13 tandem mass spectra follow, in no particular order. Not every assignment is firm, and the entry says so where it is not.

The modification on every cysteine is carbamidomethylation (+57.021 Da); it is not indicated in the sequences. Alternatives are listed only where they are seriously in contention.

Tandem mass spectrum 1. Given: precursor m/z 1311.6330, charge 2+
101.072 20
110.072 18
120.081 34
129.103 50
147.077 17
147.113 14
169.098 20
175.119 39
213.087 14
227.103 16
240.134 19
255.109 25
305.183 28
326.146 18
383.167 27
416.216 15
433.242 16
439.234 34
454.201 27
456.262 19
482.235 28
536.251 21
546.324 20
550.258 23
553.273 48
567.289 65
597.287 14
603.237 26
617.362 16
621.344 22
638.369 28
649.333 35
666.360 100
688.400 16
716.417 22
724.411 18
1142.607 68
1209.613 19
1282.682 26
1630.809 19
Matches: {"IAS[Phospho]GQQVPDFNEIPEVEAALQTGK at M+1": "90%"}
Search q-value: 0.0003
Source protein: Cytokinesis protein sepA (bni1, Q7RWH7)
Residues: 1631-1654
Precursor neutral mass: 2621.251 Da (M+1 peak)
Residues whose order the peaks leave open: I1-I13, P14-E17, T22-G23
Annotation:
101.072 20 imm(Q)
110.072 18 ?
120.081 34 imm(F)
129.103 50 y(1)-H2O
147.077 17 ?
147.113 14 y(1)
169.098 20 ?
175.119 39 ?
213.087 14 ?
227.103 16 ?
240.134 19 ?
255.109 25 ?
305.183 28 y(3)
326.146 18 ?
383.167 27 ?
416.216 15 y(4)-NH3
433.242 16 y(4)
439.234 34 b(5)-H3PO4
454.201 27 ?
456.262 19 ?
482.235 28 ?
536.251 21 ?
546.324 20 y(5)
550.258 23 ?
553.273 48 ?
567.289 65 b(6)-H3PO4
597.287 14 int(PEVEAA)
603.237 26 ?
617.362 16 y(6)
621.344 22 ?
638.369 28 ?
649.333 35 ?
666.360 100 b(7)-H3PO4
688.400 16 y(7)
716.417 22 ?
724.411 18 ?
1142.607 68 y(11)
1209.613 19 ?
1282.682 26 ?
1630.809 19 ?

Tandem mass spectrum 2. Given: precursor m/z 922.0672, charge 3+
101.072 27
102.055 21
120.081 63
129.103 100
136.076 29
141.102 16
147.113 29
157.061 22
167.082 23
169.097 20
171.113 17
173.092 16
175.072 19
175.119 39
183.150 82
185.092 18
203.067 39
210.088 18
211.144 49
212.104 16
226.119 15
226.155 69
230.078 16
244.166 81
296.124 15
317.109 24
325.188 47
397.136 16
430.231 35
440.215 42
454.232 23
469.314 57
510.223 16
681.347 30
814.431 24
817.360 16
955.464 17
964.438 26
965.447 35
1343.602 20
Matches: {"SDNPLNDPLNEIES[Phospho]DSESEEPKPK at M+1": "45%", "SDNPLNDPLNEIESDS[Phospho]ESEEPKPK at M+1": "40%", "something else": "15%"}
The doubt is over which residue is modified.
Source protein: Nucleolar protein 16 (nop-16, Q7S0I1)
Residues: 114-137
Precursor neutral mass: 2763.180 Da (M+1 peak)
Annotation (first sequence):
101.072 27 ?
102.055 21 imm(E)
120.081 63 ?
129.103 100 y(1)-H2O
136.076 29 ?
141.102 16 ?
147.113 29 y(1)
157.061 22 ?
167.082 23 ?
169.097 20 ?
171.113 17 ?
173.092 16 ?
175.072 19 a(2)
175.119 39 ?
183.150 82 ?
185.092 18 ?
203.067 39 b(2)
210.088 18 ?
211.144 49 ?
212.104 16 ?
226.119 15 ?
226.155 69 y(2)-H2O
230.078 16 ?
244.166 81 y(2)
296.124 15 ?
317.109 24 b(3)
325.188 47 int(NPL)
397.136 16 b(4)-NH3
430.231 35 ?
440.215 42 int(DNPL)
454.232 23 int(PLNE)
469.314 57 y(4)
510.223 16 b(5)-NH3
681.347 30 ?
814.431 24 y(7)
817.360 16 ?
955.464 17 y(17)-H3PO4(2+)
964.438 26 ?
965.447 35 ?
1343.602 20 y(12)-H3PO4

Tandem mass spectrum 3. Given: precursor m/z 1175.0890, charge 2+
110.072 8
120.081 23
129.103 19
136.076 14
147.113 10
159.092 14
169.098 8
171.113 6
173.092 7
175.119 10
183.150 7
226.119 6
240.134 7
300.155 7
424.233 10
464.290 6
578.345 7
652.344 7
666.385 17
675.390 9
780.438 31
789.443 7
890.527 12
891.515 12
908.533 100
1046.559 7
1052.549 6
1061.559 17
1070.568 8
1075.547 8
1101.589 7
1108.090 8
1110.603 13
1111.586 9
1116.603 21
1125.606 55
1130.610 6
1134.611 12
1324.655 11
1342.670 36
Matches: {"EGLYLDIDRPST[Phospho]PPGGIRPSK at M+1": "85%", "EGLYLDIDRPS[Phospho]TPPGGIRPSK at M+1": "5%"}
The doubt is over which residue is modified.
Source protein: IEC3 subunit of the Ino80 complex, chromatin re-modelling-domain-containing protein (NCU03858, Q7RW76)
Residues: 128-148
Precursor neutral mass: 2348.163 Da (M+1 peak)
Residues whose order the peaks leave open: E1-L3, Y4-R9, P10-T12, P13-S20
Annotation (first sequence):
110.072 8 ?
120.081 23 ?
129.103 19 y(1)-H2O
136.076 14 imm(Y)
147.113 10 y(1)
159.092 14 ?
169.098 8 ?
171.113 6 int(GL)
173.092 7 ?
175.119 10 ?
183.150 7 ?
226.119 6 ?
240.134 7 ?
300.155 7 b(3)
424.233 10 ?
464.290 6 ?
578.345 7 int(PPGGIR)
652.344 7 ?
666.385 17 y(13)-H3PO4(2+)
675.390 9 ?
780.438 31 y(15)-H3PO4(2+)
789.443 7 ?
890.527 12 y(9)-H2O
891.515 12 y(9)-NH3
908.533 100 y(9)
1046.559 7 ?
1052.549 6 b(20)-H3PO4(2+)
1061.559 17 ?
1070.568 8 ?
1075.547 8 b(9)
1101.589 7 ?
1108.090 8 ?
1110.603 13 ?
1111.586 9 ?
1116.603 21 ?
1125.606 55 parent-H3PO4(2+)
1130.610 6 ?
1134.611 12 ?
1324.655 11 ?
1342.670 36 b(12)-H3PO4

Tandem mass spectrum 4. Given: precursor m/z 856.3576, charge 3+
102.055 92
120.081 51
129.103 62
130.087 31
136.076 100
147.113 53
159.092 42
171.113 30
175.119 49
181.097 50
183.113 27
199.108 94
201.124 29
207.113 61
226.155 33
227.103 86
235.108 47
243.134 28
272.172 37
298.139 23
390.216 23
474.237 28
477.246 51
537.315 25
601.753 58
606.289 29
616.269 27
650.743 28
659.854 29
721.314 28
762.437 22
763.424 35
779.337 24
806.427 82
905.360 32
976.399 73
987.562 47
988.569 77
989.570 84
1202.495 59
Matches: {"AYINNGYIEVEPEAS[Phospho]DDESGWK at M+1": "45%", "AYINN[Deamidated]GYIEVEPEAS[Phospho]DDESGWK": "35%", "AYIN[Deamidated]NGYIEVEPEAS[Phospho]DDESGWK": "5%"}
Deamidation and a 13C precursor both add about 1 Da.
Source protein: PHD-type domain-containing protein (NCU00423, Q7RXT5)
Residues: 1155-1176
Precursor neutral mass: 2566.051 Da (M+1 peak)
Annotation (first sequence):
102.055 92 imm(E)
120.081 51 ?
129.103 62 y(1)-H2O
130.087 31 y(1)-NH3
136.076 100 imm(Y)
147.113 53 y(1)
159.092 42 imm(W)
171.113 30 ?
175.119 49 ?
181.097 50 ?
183.113 27 ?
199.108 94 int(EP-CO)
201.124 29 ?
207.113 61 a(2)
226.155 33 ?
227.103 86 int(EP)
235.108 47 b(2)
243.134 28 int(IE)
272.172 37 ?
298.139 23 int(PEA)
390.216 23 y(3)
474.237 28 ?
477.246 51 y(4)
537.315 25 ?
601.753 58 y(11)-H3PO4(2+)
606.289 29 y(5)
616.269 27 b(6)-NH3
650.743 28 y(11)(2+)
659.854 29 ?
721.314 28 y(6)
762.437 22 ?
763.424 35 ?
779.337 24 b(7)-NH3
806.427 82 ?
905.360 32 y(8)-H3PO4
976.399 73 y(9)-H3PO4
987.562 47 ?
988.569 77 ?
989.570 84 ?
1202.495 59 y(11)-H3PO4

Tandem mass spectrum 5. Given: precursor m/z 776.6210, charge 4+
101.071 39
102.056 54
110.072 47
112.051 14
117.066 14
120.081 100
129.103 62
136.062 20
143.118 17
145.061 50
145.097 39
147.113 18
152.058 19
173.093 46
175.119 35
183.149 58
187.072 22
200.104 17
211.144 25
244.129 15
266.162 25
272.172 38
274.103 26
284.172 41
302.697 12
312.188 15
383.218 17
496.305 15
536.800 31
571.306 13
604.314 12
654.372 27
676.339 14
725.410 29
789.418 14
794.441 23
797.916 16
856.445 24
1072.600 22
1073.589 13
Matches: {"SGEPLTKVDS[Phospho]AVQGLEATS[Phospho]PPKESHIHK at M+1": "45%", "SGEPLT[Phospho]KVDSAVQGLEATS[Phospho]PPKESHIHK at M+1": "25%", "SGEPLTKVDSAVQGLEAT[Phospho]S[Phospho]PPKESHIHK at M+1": "15%", "something else": "15%"}
The doubt is over which residue is modified.
Source protein: DUF6699 domain-containing protein (NCU05498, Q7S6U1)
Residues: 2-29
Precursor neutral mass: 3102.455 Da (M+1 peak)
Annotation (first sequence):
101.071 39 imm(Q)
102.056 54 imm(E)
110.072 47 imm(H)
112.051 14 ?
117.066 14 a(2)
120.081 100 ?
129.103 62 y(1)-H2O
136.062 20 ?
143.118 17 ?
145.061 50 b(2)
145.097 39 ?
147.113 18 y(1)
152.058 19 ?
173.093 46 ?
175.119 35 ?
183.149 58 ?
187.072 22 ?
200.104 17 ?
211.144 25 ?
244.129 15 ?
266.162 25 y(2)-H2O
272.172 38 ?
274.103 26 b(3)
284.172 41 y(2)
302.697 12 ?
312.188 15 ?
383.218 17 ?
496.305 15 ?
536.800 31 y(9)(2+)
571.306 13 y(10)-H3PO4(2+)
604.314 12 ?
654.372 27 ?
676.339 14 int(PPKESH)
725.410 29 ?
789.418 14 ?
794.441 23 b(8)-H2O
797.916 16 ?
856.445 24 ?
1072.600 22 y(9)
1073.589 13 ?

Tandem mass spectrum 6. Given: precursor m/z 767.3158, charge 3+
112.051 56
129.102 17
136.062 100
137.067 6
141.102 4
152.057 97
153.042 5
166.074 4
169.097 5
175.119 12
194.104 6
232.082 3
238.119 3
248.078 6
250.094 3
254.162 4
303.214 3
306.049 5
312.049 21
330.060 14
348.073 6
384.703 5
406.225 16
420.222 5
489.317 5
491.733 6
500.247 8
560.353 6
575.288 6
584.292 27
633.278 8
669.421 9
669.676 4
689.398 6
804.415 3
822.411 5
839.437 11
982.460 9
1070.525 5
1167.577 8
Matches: {"KLQNTNS[Phospho]APAS[Phospho]S[Phospho]GDEASVKR": "75%", "KLQNT[Phospho]NSAPAS[Phospho]S[Phospho]GDEASVKR": "10%", "something else": "15%"}
The doubt is over which residue is modified.
Source protein: Signal recognition particle receptor subunit alpha homolog (NCU11187, A7UVV7)
Residues: 222-241
Precursor neutral mass: 2298.926 Da
Annotation (first sequence):
112.051 56 ?
129.102 17 ?
136.062 100 ?
137.067 6 ?
141.102 4 ?
152.057 97 ?
153.042 5 ?
166.074 4 ?
169.097 5 ?
175.119 12 y(1)
194.104 6 ?
232.082 3 ?
238.119 3 ?
248.078 6 ?
250.094 3 ?
254.162 4 ?
303.214 3 y(2)
306.049 5 ?
312.049 21 ?
330.060 14 ?
348.073 6 ?
384.703 5 b(7)-H3PO4(2+)
406.225 16 ?
420.222 5 b(8)-H3PO4(2+)
489.317 5 y(4)
491.733 6 ?
500.247 8 ?
560.353 6 y(5)
575.288 6 ?
584.292 27 ?
633.278 8 y(12)-H3PO4(2+)
669.421 9 ?
669.676 4 ?
689.398 6 y(6)
804.415 3 y(7)
822.411 5 ?
839.437 11 b(8)-H3PO4
982.460 9 ?
1070.525 5 ?
1167.577 8 ?

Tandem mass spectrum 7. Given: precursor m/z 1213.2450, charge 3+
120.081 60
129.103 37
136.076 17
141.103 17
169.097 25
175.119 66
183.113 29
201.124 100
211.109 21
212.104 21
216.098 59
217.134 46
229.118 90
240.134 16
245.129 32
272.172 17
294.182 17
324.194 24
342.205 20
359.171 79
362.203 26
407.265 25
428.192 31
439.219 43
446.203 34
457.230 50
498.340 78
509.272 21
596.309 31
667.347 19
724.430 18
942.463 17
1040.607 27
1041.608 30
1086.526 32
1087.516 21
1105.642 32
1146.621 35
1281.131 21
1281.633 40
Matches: {"EVLDICDTEGNPSNGGGSFIVRDPLS[Phospho]PSGSPLIR at M+2": "30%", "EVLDICDTEGNPSNGGGSFIVRDPLSPSGS[Phospho]PLIR at M+2": "15%", "EVLDICDTEGNPSNGGGSFIVRDPLSPS[Phospho]GSPLIR at M+2": "10%", "something else": "45%"}
The doubt is over which residue is modified.
Precursor neutral mass: 3636.713 Da (M+2 peak)
Annotation (first sequence):
120.081 60 imm(F)
129.103 37 ?
136.076 17 ?
141.103 17 ?
169.097 25 ?
175.119 66 y(1)
183.113 29 ?
201.124 100 a(2)
211.109 21 b(2)-H2O
212.104 21 int(NP)
216.098 59 ?
217.134 46 ?
229.118 90 b(2)
240.134 16 ?
245.129 32 ?
272.172 17 ?
294.182 17 ?
324.194 24 b(3)-H2O
342.205 20 b(3)
359.171 79 ?
362.203 26 ?
407.265 25 ?
428.192 31 ?
439.219 43 b(4)-H2O
446.203 34 ?
457.230 50 b(4)
498.340 78 y(4)
509.272 21 ?
596.309 31 ?
667.347 19 ?
724.430 18 ?
942.463 17 ?
1040.607 27 ?
1041.608 30 ?
1086.526 32 ?
1087.516 21 ?
1105.642 32 y(11)-H3PO4
1146.621 35 ?
1281.131 21 y(25)(2+)
1281.633 40 y(25)(2+) isotope

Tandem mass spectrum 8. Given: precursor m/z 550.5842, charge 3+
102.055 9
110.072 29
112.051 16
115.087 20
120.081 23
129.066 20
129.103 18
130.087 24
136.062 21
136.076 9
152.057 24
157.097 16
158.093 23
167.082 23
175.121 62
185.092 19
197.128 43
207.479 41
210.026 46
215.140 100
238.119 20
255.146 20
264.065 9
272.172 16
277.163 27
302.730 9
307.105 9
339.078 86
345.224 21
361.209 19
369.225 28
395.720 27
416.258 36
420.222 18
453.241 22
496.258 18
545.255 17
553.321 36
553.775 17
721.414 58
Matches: {"ELTTDSNS[Phospho]PAHAVAR at M+1": "90%"}
Source protein: RGS domain-containing protein (NCU08343, Q7SGS0)
Residues: 156-170
Precursor neutral mass: 1648.731 Da (M+1 peak)
Residues whose order the peaks leave open: E1-D5, S6-S8, P9-A10, V13-A14
Annotation:
102.055 9 a(1)
110.072 29 imm(H)
112.051 16 ?
115.087 20 ?
120.081 23 ?
129.066 20 ?
129.103 18 ?
130.087 24 ?
136.062 21 ?
136.076 9 ?
152.057 24 ?
157.097 16 ?
158.093 23 y(1)-NH3
167.082 23 ?
175.121 62 y(1)
185.092 19 ?
197.128 43 ?
207.479 41 ?
210.026 46 ?
215.140 100 a(2)
238.119 20 ?
255.146 20 ?
264.065 9 ?
272.172 16 ?
277.163 27 y(5)(2+)
302.730 9 ?
307.105 9 ?
339.078 86 ?
345.224 21 y(3)
361.209 19 y(7)(2+)
369.225 28 ?
395.720 27 y(8)-H3PO4(2+)
416.258 36 y(4)
420.222 18 ?
453.241 22 ?
496.258 18 y(10)-H3PO4(2+)
545.255 17 y(10)(2+)
553.321 36 y(5)
553.775 17 y(11)-H3PO4(2+)
721.414 58 y(7)

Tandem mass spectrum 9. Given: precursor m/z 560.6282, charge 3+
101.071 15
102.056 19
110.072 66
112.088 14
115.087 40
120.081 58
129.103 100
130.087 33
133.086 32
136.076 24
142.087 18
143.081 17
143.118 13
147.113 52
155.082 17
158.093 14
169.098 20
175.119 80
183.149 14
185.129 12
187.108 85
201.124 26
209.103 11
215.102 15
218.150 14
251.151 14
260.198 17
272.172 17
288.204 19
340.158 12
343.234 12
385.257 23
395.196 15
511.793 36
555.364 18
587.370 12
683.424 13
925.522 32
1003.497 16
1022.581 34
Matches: {"KITPLS[Phospho]DEDIQVLK at M+1": "55%", "something else": "45%"}
Precursor neutral mass: 1678.863 Da (M+1 peak)
Annotation:
101.071 15 imm(Q)
102.056 19 imm(E)
110.072 66 ?
112.088 14 ?
115.087 40 ?
120.081 58 ?
129.103 100 y(1)-H2O
130.087 33 y(1)-NH3
133.086 32 ?
136.076 24 ?
142.087 18 ?
143.081 17 ?
143.118 13 ?
147.113 52 y(1)
155.082 17 ?
158.093 14 ?
169.098 20 ?
175.119 80 ?
183.149 14 ?
185.129 12 ?
187.108 85 ?
201.124 26 ?
209.103 11 ?
215.102 15 ?
218.150 14 ?
251.151 14 ?
260.198 17 y(2)
272.172 17 ?
288.204 19 ?
340.158 12 ?
343.234 12 b(3)
385.257 23 ?
395.196 15 ?
511.793 36 ?
555.364 18 ?
587.370 12 ?
683.424 13 ?
925.522 32 ?
1003.497 16 ?
1022.581 34 ?

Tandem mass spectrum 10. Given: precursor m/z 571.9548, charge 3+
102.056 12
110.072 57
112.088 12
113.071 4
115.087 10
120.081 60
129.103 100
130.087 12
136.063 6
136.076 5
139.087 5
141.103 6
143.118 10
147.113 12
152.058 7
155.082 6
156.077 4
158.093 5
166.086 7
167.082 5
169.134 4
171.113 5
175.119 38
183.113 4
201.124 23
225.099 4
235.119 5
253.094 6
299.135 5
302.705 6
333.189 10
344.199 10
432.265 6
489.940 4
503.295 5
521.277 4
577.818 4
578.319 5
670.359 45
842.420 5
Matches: {"FKGGALS[Phospho]IGDLEGGRR at M+1": "90%"}
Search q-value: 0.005
Source protein: RNA polymerase-associated protein LEO1 (NCU03315, Q7SEM9)
Residues: 286-301
Precursor neutral mass: 1712.843 Da (M+1 peak)
Residues whose order the peaks leave open: F1-G3, G4-D10, L11-R15
Annotation:
102.056 12 imm(E)
110.072 57 ?
112.088 12 imm(R-NH3)
113.071 4 ?
115.087 10 ?
120.081 60 imm(F)
129.103 100 ?
130.087 12 ?
136.063 6 ?
136.076 5 ?
139.087 5 ?
141.103 6 ?
143.118 10 ?
147.113 12 ?
152.058 7 ?
155.082 6 ?
156.077 4 ?
158.093 5 y(1)-NH3
166.086 7 ?
167.082 5 ?
169.134 4 ?
171.113 5 ?
175.119 38 y(1)
183.113 4 ?
201.124 23 ?
225.099 4 ?
235.119 5 ?
253.094 6 ?
299.135 5 ?
302.705 6 ?
333.189 10 b(3)
344.199 10 y(6)(2+)
432.265 6 ?
489.940 4 ?
503.295 5 ?
521.277 4 y(10)-H3PO4(2+)
577.818 4 y(11)-H3PO4(2+)
578.319 5 y(11)-H3PO4(2+) isotope
670.359 45 y(6)-NH3
842.420 5 y(8)-NH3

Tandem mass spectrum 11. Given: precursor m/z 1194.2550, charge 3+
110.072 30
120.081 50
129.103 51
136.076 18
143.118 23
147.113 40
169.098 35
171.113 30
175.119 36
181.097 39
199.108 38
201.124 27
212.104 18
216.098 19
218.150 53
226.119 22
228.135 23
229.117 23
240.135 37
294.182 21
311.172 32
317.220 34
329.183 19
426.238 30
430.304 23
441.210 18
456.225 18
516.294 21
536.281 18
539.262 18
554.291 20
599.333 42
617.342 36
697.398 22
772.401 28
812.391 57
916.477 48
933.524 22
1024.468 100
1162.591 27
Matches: {"VGSAGSIFAVPPHLAT[Phospho]PPIVGSYGSIPDYGTTQSR at M+1": "25%", "VGSAGS[Phospho]IFAVPPHLATPPIVGSYGSIPDYGTTQSR at M+1": "10%", "VGS[Phospho]AGSIFAVPPHLATPPIVGSYGSIPDYGTTQSR at M+1": "10%", "VGSAGSIFAVPPHLATPPIVGS[Phospho]YGSIPDYGTTQSR at M+1": "5%", "something else": "50%"}
The doubt is over which residue is modified.
Precursor neutral mass: 3579.743 Da (M+1 peak)
Annotation (first sequence):
110.072 30 imm(H)
120.081 50 imm(F)
129.103 51 a(2)
136.076 18 imm(Y)
143.118 23 ?
147.113 40 ?
169.098 35 ?
171.113 30 ?
175.119 36 y(1)
181.097 39 ?
199.108 38 ?
201.124 27 ?
212.104 18 ?
216.098 19 int(GSA)
218.150 53 ?
226.119 22 b(3)-H2O
228.135 23 ?
229.117 23 ?
240.135 37 ?
294.182 21 int(VPP)
311.172 32 ?
317.220 34 ?
329.183 19 int(AGSI)
426.238 30 ?
430.304 23 ?
441.210 18 b(6)-H2O
456.225 18 ?
516.294 21 int(PPHLA)
536.281 18 ?
539.262 18 ?
554.291 20 b(7)-H2O
599.333 42 ?
617.342 36 ?
697.398 22 ?
772.401 28 b(9)-H2O
812.391 57 y(7)
916.477 48 ?
933.524 22 ?
1024.468 100 y(9)
1162.591 27 ?

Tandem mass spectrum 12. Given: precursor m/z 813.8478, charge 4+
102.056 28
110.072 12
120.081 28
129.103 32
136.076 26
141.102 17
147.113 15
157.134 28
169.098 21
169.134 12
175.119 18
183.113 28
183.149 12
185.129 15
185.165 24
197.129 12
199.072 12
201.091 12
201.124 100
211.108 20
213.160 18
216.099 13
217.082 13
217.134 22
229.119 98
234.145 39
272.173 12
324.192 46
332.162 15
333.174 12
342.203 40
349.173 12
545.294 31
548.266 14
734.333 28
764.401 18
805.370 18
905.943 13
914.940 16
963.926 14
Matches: {"VLETLELLSQDDGYQSDDES[Phospho]EAGETNGEK at M+1": "20%", "VLETLELLSQDDGY[Phospho]QSDDESEAGETNGEK at M+1": "20%", "VLETLELLS[Phospho]QDDGYQSDDESEAGETNGEK at M+1": "20%", "VLET[Phospho]LELLSQDDGYQSDDESEAGETNGEK at M+1": "15%", "something else": "25%"}
The doubt is over which residue is modified.
Precursor neutral mass: 3251.362 Da (M+1 peak)
Annotation (first sequence):
102.056 28 imm(E)
110.072 12 ?
120.081 28 ?
129.103 32 y(1)-H2O
136.076 26 imm(Y)
141.102 17 ?
147.113 15 y(1)
157.134 28 ?
169.098 21 ?
169.134 12 ?
175.119 18 ?
183.113 28 ?
183.149 12 ?
185.129 15 ?
185.165 24 a(2)
197.129 12 ?
199.072 12 ?
201.091 12 ?
201.124 100 ?
211.108 20 ?
213.160 18 b(2)
216.099 13 ?
217.082 13 ?
217.134 22 ?
229.119 98 ?
234.145 39 ?
272.173 12 ?
324.192 46 b(3)-H2O
332.162 15 ?
333.174 12 y(3)
342.203 40 b(3)
349.173 12 ?
545.294 31 ?
548.266 14 y(5)
734.333 28 y(7)
764.401 18 ?
805.370 18 y(8)
905.943 13 ?
914.940 16 ?
963.926 14 ?

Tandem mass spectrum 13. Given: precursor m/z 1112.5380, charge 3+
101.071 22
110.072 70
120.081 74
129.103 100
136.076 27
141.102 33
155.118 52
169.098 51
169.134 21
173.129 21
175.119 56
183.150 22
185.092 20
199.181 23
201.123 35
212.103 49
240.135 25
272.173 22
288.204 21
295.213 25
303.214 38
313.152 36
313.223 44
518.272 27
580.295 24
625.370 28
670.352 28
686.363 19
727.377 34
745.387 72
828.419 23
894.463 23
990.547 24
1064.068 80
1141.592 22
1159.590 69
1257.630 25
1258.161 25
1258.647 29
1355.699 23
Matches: {"KLAPNTPPSLFQPAPSHIT[Phospho]PPHT[Phospho]PTEDRK at M+1": "40%", "KLAPNTPPSLFQPAPS[Phospho]HITPPHT[Phospho]PTEDRK at M+1": "10%", "KLAPNTPPS[Phospho]LFQPAPSHITPPHT[Phospho]PTEDRK at M+1": "5%", "something else": "45%"}
The doubt is over which residue is modified.
Precursor neutral mass: 3334.592 Da (M+1 peak)
Annotation (first sequence):
101.071 22 imm(Q)
110.072 70 imm(H)
120.081 74 imm(F)
129.103 100 y(1)-H2O
136.076 27 ?
141.102 33 ?
155.118 52 ?
169.098 51 ?
169.134 21 ?
173.129 21 ?
175.119 56 ?
183.150 22 ?
185.092 20 ?
199.181 23 ?
201.123 35 ?
212.103 49 ?
240.135 25 ?
272.173 22 ?
288.204 21 ?
295.213 25 b(3)-H2O
303.214 38 y(2)
313.152 36 int(PNT)
313.223 44 b(3)
518.272 27 ?
580.295 24 y(10)-H3PO4(2+)
625.370 28 b(6)
670.352 28 int(PPSLFQ)
686.363 19 ?
727.377 34 y(6)-H2O
745.387 72 y(6)
828.419 23 y(7)-H3PO4
894.463 23 ?
990.547 24 b(19)-H3PO4(2+)
1064.068 80 ?
1141.592 22 ?
1159.590 69 y(10)-H3PO4
1257.630 25 ?
1258.161 25 ?
1258.647 29 ?
1355.699 23 ?

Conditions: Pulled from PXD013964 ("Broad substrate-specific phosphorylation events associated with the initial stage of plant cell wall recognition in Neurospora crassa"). Sample source (organism): Neurospora crassa. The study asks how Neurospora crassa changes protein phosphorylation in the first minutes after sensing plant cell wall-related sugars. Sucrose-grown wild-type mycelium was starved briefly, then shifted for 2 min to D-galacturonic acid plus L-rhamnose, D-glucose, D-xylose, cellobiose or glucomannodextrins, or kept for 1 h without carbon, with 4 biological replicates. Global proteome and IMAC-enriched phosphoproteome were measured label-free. For digestion, trypsin was used. Data acquired on Q Exactive.